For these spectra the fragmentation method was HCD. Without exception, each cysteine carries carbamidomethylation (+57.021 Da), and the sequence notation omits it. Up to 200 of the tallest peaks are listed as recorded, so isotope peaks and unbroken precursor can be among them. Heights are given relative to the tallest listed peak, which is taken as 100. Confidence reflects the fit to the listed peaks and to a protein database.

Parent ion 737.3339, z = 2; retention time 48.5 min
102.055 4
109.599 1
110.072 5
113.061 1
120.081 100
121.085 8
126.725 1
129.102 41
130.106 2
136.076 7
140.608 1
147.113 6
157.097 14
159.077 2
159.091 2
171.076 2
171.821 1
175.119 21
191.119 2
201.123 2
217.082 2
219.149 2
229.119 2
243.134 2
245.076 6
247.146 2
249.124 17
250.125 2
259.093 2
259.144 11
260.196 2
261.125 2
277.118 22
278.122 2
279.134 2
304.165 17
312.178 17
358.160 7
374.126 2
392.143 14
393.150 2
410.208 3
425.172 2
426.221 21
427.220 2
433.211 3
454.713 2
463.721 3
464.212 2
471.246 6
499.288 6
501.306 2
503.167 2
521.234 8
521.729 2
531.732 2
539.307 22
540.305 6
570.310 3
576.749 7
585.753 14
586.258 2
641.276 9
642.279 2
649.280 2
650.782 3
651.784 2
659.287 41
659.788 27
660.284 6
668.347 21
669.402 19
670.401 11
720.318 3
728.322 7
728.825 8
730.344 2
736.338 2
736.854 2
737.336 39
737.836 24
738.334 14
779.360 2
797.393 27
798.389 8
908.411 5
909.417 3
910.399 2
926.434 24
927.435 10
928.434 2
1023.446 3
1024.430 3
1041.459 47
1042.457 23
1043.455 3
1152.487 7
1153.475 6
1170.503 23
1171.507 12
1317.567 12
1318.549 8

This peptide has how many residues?
12 residues long.

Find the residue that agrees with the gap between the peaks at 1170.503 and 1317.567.
Here the gap is 147.064, a match for phenylalanine (F) with its residue mass of 147.068.

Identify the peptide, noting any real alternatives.
GVFEDEEELNHR
Certainty: confident

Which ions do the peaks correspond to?
| m/z | ion |
|---|---|
| 102.055 | Imm-E |
| 110.072 | Imm-H |
| 120.081 | Imm-F |
| 121.085 | Imm-F M+1 |
| 129.102 | a2 |
| 130.106 | a2 M+1 |
| 157.097 | b2 |
| 175.119 | y1 |
| 217.082 | int. ED-CO |
| 219.149 | int. VF-CO |
| 243.134 | int. EL |
| 245.076 | int. ED |
| 247.146 | int. VF |
| 249.124 | int. FE-CO |
| 250.125 | int. FE-CO M+1 |
| 259.093 | int. EE |
| 277.118 | int. FE |
| 278.122 | int. FE M+1 |
| 304.165 | b3 |
| 312.178 | y2 |
| 392.143 | int. FED |
| 393.150 | int. FED M+1 |
| 426.221 | y3 |
| 433.211 | b4 |
| 454.713 | y7-H2O 2+ |
| 463.721 | y7 2+ |
| 521.234 | y8 2+ |
| 539.307 | y4 |
| 540.305 | y4 M+1 |
| 576.749 | y9-H2O 2+ |
| 585.753 | y9 2+ |
| 586.258 | y9 2+ M+1 |
| 641.276 | b11-H2O 2+ |
| 650.782 | y10-NH3 2+ |
| 659.287 | y10 2+ |
| 659.788 | y10 2+ M+1 |
| 660.284 | y10 2+ M+2 |
| 668.347 | y5 |
| 728.322 | precursor-H2O 2+ |
| 728.825 | precursor-NH3 2+ |
| 737.336 | precursor 2+ |
| 737.836 | precursor 2+ M+1 |
| 738.334 | precursor 2+ M+2 |
| 797.393 | y6 |
| 798.389 | y6 M+1 |
| 926.434 | y7 |
| 927.435 | y7 M+1 |
| 928.434 | y7 M+2 |
| 1023.446 | y8-H2O |
| 1024.430 | y8-NH3 |
| 1041.459 | y8 |
| 1042.457 | y8 M+1 |
| 1043.455 | y8 M+2 |
| 1152.487 | y9-H2O |
| 1153.475 | y9-NH3 |
| 1170.503 | y9 |
| 1171.507 | y9 M+1 |
| 1317.567 | y10 |

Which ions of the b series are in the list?
b2, b3 and b4.